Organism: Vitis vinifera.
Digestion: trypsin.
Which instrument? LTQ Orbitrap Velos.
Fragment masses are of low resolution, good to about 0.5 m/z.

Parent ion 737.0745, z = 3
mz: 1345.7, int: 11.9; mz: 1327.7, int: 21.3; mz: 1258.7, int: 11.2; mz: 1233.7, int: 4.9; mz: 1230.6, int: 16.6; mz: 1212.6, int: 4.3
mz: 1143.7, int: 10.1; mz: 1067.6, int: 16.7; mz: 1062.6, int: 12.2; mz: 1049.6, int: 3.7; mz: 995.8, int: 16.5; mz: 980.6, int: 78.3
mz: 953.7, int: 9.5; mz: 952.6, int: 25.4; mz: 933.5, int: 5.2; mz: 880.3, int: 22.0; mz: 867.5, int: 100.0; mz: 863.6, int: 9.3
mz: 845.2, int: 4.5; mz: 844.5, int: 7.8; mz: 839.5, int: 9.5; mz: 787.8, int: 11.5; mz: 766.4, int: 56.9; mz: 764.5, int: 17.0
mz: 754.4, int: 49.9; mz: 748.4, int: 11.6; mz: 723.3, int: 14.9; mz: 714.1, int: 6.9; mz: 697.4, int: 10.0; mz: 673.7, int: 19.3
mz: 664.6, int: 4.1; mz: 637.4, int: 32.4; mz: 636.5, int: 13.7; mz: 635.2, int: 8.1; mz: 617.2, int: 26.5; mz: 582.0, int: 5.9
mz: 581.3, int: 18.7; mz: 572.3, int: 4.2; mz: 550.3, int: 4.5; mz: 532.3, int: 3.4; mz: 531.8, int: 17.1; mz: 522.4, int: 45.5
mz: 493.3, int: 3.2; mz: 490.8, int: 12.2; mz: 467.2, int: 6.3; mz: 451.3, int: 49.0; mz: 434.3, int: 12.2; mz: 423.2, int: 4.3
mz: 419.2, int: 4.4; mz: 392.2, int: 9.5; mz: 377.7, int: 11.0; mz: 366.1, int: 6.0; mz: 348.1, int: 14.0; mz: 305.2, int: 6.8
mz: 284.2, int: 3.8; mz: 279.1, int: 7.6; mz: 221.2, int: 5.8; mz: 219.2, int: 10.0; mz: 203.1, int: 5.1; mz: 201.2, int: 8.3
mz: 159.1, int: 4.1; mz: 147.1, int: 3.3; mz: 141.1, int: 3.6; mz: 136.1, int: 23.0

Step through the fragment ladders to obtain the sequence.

Precursor (3+) at m/z 737.0745: neutral mass 2208.202 Da.

With water plus a proton (19.018) as the starting point, the y ladder from the C-terminus reads:
y1 451.3: +432.3 = K(+304.21)
y2 522.4: +71.1 = A
y3 636.5: +114.1 = N
Beyond the last y ion, up to the whole peptide (MH+): 1572.7 = a stretch that the mass alone does not identify

b series | from N-terminus | start H+ (1.007):
b1 392.2: +391.2 = S with the terminal +304.21
b2 493.3: +101.1 = T
b3 550.3: +57.0 = G
b4 697.4: +147.1 = F
b5 754.4: +57.0 = G
b6 867.5: +113.1 = L/I
b7 980.6: +113.1 = L/I
b8 1143.7: +163.1 = Y
b9 1258.7: +115.0 = D
b10 1345.7: +87.0 = S

Joining the ladders at b 1345.7 and y 636.5: 228.0 = perhaps D + L/I, or E + V, or M + P, or N + N (order unknown)

Sequence with mass gaps: [+304.2054]-STGFGLLYDS{228.0}NAK[+304.2054]. L is written for L/I.

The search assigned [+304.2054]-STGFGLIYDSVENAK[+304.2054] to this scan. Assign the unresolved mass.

228.0: VE, 228.111 by calculation
Whole peptide: calculated 2208.189 Da, measured 2208.202.

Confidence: 0.90
Labelled peaks:
immonium Y: 136.1
b5++: 377.7
b1+: 392.2
y1-NH3+ or b6++: 434.3
y1+: 451.3
b7++: 490.8
b2+: 493.3
y2+: 522.4
b3-H2O+: 532.3
b3+: 550.3
b8++: 572.3
y3+: 636.5
b10-H2O++: 664.6
b10++: 673.7
b4+: 697.4
b11-H2O++: 714.1
b11++: 723.3
b5+: 754.4
b12++: 787.8
a6+: 839.5
b13++: 844.5
b6+: 867.5
b14++: 880.3
y6-H2O+: 933.5
b7+: 980.6
y7-NH3+: 1049.6
b8+: 1143.7
y8-NH3+: 1212.6
b9+: 1258.7
b10-H2O+: 1327.7
b10+: 1345.7